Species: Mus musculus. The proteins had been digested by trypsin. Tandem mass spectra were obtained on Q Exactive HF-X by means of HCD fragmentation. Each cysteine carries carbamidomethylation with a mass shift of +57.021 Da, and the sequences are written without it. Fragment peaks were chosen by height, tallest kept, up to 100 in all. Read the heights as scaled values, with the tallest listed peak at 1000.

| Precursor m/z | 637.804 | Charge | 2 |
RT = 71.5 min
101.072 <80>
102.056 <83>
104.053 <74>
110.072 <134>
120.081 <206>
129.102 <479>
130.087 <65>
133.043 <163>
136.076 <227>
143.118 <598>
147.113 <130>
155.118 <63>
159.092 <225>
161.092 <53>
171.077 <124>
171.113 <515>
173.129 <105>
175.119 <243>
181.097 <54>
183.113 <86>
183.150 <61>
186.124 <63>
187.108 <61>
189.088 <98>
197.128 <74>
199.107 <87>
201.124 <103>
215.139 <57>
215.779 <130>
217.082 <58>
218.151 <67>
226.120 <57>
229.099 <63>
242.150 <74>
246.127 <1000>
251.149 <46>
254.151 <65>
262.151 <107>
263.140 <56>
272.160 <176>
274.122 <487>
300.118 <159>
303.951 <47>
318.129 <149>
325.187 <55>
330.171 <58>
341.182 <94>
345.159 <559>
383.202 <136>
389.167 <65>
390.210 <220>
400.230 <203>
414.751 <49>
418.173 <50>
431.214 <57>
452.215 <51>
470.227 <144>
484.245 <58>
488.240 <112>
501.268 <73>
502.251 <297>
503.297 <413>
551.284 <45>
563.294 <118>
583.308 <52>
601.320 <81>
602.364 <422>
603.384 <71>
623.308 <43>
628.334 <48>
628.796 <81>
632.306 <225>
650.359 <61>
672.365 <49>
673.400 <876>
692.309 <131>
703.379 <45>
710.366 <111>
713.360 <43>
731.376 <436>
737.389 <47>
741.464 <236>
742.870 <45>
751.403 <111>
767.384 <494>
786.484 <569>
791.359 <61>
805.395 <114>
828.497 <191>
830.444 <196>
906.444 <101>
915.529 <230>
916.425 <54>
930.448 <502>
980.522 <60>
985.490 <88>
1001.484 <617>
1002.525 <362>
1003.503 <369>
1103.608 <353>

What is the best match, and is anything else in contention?
CLAYGFYPQR (prob. 99%)

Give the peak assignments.
101.07: Q immonium
120.08: F immonium
133.04: a1
136.08: Y immonium
175.12: y1
246.13: a2
274.12: b2
345.16: b3
383.20: y3-NH3
400.23: y3
563.29: y4
628.80: precursor-H2O++
710.37: y5
767.38: y6
930.45: y7
1001.48: y8
Likely interfering peptide: AVTSEIAVLQSR, 2+, precursor 637.36. Ions: b2 171.11, y2 262.15, b3 272.16, y3 390.21, y4 503.30, b6 601.32, y5 602.36, y6 673.40, y7 786.48, y8 915.53, y10 1103.61